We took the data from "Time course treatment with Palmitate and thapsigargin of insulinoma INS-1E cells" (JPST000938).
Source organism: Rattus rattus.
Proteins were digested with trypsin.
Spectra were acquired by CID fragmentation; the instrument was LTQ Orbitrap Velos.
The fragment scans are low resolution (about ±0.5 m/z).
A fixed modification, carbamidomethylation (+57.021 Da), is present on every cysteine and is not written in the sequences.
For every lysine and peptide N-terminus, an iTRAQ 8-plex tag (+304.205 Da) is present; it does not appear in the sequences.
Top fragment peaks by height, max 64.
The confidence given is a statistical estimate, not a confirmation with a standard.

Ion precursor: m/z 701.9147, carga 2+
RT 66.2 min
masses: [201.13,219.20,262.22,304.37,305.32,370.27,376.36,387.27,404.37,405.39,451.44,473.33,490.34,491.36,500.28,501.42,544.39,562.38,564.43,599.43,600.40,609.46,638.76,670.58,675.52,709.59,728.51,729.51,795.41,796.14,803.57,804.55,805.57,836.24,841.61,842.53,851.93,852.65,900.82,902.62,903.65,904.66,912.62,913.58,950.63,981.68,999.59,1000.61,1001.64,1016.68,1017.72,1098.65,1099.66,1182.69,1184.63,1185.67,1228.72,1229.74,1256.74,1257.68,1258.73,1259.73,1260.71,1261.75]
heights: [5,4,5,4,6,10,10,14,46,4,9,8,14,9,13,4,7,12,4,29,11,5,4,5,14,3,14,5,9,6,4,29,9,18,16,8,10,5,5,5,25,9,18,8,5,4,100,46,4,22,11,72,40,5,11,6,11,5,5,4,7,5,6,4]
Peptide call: VSALEVLPDR
Chance of being right: 0.99
Not ruled out: none in contention
Modifications: only the fixed ones | Theoretical neutral mass: 1401.8134 Da | Bonds covered: 8 of 9 | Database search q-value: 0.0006 | Order not shown by the fragments: P8-D9
Assignments:
- y3 +PDR, 387.27
- y4 +L, 500.28
- y5 +V, 599.43
- y6 +E, 728.51
- y7 +L, 841.61
- y8 +A, 912.62
- y9 +S, 999.59
- b1 +V, 404.37
- b2 +S, 491.36
- b3 +A, 562.38
- b4 +L, 675.52
- b5 +E, 804.55
- b6 +V, 903.65
- b7 +L, 1016.68
- b9 +PD, 1228.72
- y3-NH3, 370.27
- y9-H2O, 981.68
- b2-H2O, 473.33
- b3-H2O, 544.39
- a1, 376.36
- b1 M+1, 405.39
- y4 M+1, 501.42
- y5 M+1, 600.40
- y6 M+1, 729.51
- b5 M+1, 805.57
- y7 M+1, 842.53
- b6 M+1, 904.66
- y8 M+1, 913.58
- y9 M+1, 1000.61
- b7 M+1, 1017.72
- b9 M+1, 1229.74